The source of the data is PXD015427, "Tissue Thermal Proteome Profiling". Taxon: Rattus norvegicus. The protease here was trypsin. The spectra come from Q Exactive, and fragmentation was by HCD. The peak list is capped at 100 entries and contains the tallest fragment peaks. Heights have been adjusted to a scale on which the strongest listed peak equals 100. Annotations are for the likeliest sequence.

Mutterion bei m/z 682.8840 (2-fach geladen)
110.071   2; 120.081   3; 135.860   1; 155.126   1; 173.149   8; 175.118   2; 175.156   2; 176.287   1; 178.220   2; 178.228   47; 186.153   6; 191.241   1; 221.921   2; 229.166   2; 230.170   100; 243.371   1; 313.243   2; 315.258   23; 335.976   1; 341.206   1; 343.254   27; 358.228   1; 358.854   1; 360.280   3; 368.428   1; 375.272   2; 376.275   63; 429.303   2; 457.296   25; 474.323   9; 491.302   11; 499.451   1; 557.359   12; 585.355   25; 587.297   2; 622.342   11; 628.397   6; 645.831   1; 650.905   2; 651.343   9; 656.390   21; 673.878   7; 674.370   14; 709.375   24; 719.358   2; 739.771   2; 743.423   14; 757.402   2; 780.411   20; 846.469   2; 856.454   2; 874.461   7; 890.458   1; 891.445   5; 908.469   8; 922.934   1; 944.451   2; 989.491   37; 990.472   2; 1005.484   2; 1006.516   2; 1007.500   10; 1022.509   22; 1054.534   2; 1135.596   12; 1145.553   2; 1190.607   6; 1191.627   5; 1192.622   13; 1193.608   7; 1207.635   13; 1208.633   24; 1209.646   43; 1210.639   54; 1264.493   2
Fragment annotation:
y1 +K(tmt) 376.275
y2 +D 491.302
y3 +M 622.342
y4 +S 709.375
y5 +A 780.411
y6 +Q 908.469
y7 +N 1022.509
b1 +(tmt)-L 343.254
b2 +N 457.296
b3 +Q 585.355
b4 +A 656.390
b5 +S 743.423
b6 +M 874.461
b7 +D 989.491
y6-18 890.458
y6-17 891.445
y7-17 1005.484
b6-18 856.454
a1 315.258
a2 429.303
a3 557.359
a4 628.397
a6 846.469
parent-18^2+ 673.878
parent-17^2+ 674.370
whole tag 230.170
Putative peptide: (tmt)-LNQASMDK(tmt) 99%
Elemental formula: C52[13C]8H103N13[15N]2O18S | Precursor mass error: -0.1 ppm | Share of listed intensity explained: 60% | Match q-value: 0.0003 | Neutral mass: 1363.753 Da